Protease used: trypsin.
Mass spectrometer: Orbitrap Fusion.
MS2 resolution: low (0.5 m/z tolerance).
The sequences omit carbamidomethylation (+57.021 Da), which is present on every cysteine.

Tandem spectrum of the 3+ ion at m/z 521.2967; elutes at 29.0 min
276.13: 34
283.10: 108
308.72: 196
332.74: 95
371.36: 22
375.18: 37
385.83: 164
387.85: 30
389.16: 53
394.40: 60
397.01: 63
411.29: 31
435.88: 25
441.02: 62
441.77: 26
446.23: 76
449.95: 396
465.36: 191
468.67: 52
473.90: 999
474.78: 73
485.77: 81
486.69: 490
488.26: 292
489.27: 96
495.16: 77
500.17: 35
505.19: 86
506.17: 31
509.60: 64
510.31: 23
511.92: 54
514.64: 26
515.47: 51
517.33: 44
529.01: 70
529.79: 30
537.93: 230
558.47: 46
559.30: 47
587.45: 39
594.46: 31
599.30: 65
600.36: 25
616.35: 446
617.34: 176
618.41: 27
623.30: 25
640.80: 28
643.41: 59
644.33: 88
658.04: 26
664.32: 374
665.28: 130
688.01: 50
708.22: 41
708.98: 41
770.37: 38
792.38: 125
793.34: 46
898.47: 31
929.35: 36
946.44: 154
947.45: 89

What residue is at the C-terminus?
That is lysine (K).

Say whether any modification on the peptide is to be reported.
None to report.

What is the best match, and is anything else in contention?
{"KFLVQPGQFAAVEK": "99%"}

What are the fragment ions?
308.72 -> b5(2+); 332.74 -> y6(2+); 375.18 -> y3; 385.83 -> b7(2+); 389.16 -> b3; 446.23 -> y4; 449.95 -> b8(2+); 473.90 -> y9(2+); 488.26 -> b4; 489.27 -> b4 M+1; 517.33 -> y5; 537.93 -> y10(2+); 587.45 -> y11(2+); 599.30 -> b5-17; 600.36 -> b5-17 M+1; 616.35 -> b5; 617.34 -> b5 M+1; 644.33 -> y12(2+) or b12(2+); 664.32 -> y6; 665.28 -> y6 M+1; 770.37 -> b7; 792.38 -> y7; 793.34 -> y7 M+1; 898.47 -> b8; 946.44 -> y9; 947.45 -> y9 M+1

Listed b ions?
b3, b4, b5, b7 and b8.